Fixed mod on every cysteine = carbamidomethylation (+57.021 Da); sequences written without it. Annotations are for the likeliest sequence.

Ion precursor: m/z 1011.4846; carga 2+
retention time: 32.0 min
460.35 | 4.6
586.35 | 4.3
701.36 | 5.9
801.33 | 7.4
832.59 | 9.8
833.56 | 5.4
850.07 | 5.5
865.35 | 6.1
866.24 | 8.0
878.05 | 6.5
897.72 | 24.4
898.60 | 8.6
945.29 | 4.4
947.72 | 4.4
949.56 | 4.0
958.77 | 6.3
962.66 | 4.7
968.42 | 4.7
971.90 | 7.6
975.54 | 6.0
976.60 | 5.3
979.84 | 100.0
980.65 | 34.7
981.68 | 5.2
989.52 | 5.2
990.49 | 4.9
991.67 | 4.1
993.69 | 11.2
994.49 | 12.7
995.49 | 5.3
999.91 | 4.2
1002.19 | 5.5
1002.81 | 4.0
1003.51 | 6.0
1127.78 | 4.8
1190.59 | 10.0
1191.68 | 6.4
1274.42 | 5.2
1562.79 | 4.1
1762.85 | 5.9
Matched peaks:
y4	460.35
y7	832.59
y8	947.72
y15²⁺	897.72
b5	586.35
b6	701.36
b10	1190.59
b13	1562.79
b15	1762.85
y7 isotope	833.56
First choice: LDNSRDLNM[+15.9949]DCIVAEIK - strong, 90%
Modifications: oxidation on M9
Monoisotopic mass: 2020.9558 Da
Matched intensity: 21%
Protein: Keratin, type II cuticular Hb3 (KRT83, P78385)
Protein positions: 268-284
Organism: Homo sapiens
Precursor neutral mass: 2020.955 Da

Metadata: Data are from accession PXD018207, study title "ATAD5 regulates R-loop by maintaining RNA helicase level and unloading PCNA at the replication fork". The origin of the sample is Homo sapiens. Recorded for this sample: strain: HEK293T; material: nuclear extract; extract: Strep-Tactin pull-down. The protein sample was treated with trypsin for digestion. How were the spectra acquired? On Orbitrap Fusion Lumos, using CID. MS2 resolution: low (0.5 m/z tolerance).